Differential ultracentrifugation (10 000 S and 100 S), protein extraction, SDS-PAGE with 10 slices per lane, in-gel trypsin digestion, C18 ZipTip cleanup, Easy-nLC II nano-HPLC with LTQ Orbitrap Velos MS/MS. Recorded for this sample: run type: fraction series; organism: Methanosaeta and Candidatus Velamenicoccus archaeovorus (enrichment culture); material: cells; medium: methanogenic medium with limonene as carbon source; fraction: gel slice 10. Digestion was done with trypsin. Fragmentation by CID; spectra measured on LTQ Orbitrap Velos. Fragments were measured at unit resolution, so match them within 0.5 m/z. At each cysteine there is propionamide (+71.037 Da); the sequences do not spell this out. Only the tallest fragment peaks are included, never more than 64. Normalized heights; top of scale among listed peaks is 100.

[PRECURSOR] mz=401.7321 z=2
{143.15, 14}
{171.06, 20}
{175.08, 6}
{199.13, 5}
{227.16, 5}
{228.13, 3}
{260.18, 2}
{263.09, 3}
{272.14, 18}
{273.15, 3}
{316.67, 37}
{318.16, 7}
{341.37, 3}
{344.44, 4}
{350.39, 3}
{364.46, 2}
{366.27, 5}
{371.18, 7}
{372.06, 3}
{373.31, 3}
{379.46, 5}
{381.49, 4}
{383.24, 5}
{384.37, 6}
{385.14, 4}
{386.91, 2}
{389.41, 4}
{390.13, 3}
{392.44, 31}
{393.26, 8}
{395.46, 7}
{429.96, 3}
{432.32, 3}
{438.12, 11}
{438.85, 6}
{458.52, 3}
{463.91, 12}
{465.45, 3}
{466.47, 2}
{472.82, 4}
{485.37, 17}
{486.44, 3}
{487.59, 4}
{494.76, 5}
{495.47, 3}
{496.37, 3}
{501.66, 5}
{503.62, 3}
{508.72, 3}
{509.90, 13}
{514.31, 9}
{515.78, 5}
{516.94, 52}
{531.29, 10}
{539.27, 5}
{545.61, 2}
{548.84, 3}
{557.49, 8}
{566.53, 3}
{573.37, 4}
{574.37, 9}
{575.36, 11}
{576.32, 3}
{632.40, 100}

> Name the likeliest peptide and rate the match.
  AVFNVPR | 99%

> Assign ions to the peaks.
632.40 (y5), 316.67 (y5²⁺), 392.44 (parent-H2O²⁺), 171.06 (b2), 272.14 (y2), 485.37 (y4), 143.15 (a2), 531.29 (b5), 514.31 (b5-NH3), 371.18 (y3), 318.16 (b3), 175.08 (y1), 486.44 (y4 13C)